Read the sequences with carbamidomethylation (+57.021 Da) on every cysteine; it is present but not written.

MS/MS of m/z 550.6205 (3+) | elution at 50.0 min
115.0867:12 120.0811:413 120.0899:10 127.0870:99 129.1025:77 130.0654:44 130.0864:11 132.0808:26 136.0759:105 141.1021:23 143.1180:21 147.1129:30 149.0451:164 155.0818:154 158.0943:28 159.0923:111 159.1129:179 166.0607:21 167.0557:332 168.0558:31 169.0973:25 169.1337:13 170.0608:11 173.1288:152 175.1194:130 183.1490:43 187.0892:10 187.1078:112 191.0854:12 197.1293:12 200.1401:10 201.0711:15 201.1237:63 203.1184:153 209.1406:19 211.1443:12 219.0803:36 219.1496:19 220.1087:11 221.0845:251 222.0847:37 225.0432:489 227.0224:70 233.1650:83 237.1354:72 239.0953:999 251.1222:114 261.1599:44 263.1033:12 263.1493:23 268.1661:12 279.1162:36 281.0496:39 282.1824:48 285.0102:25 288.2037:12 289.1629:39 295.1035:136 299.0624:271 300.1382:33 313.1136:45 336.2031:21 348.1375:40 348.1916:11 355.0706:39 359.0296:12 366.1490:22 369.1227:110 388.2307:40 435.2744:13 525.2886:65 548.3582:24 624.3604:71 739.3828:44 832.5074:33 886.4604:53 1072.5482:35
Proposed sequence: ISVFMSVFDVHVNR
Est. probability: 0.99
Molecular formula: C75H116N20O20S
Calculated monoisotopic mass: 1648.8395 Da
Intensity explained: 19%
Cleavages seen: 9 of 13
Order not shown by the fragments: I1-S2, V3-M5, S6-V7
Peak labels: 120.0811 -> Imm-F | 158.0943 -> y1-NH3+ | 173.1288 -> a2+ | 175.1194 -> y1+ | 201.1237 -> b2+ | 263.1493 -> y4++ | 282.1824 -> b3-H2O+ | 289.1629 -> y2+ | 388.2307 -> y3+ | 525.2886 -> y4+ | 624.3604 -> y5+ | 739.3828 -> y6+ | 886.4604 -> y7+ | 1072.5482 -> y9+

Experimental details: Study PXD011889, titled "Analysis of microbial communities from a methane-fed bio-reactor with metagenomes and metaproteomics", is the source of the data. Recorded for this sample: organism: bioreactor microbial community (Methylocystis, Pseudoxanthomonas, Meiothermus); treatment: methane with selenate as electron acceptor. Proteolysis was carried out with trypsin. Acquired on Q Exactive Plus with HCD.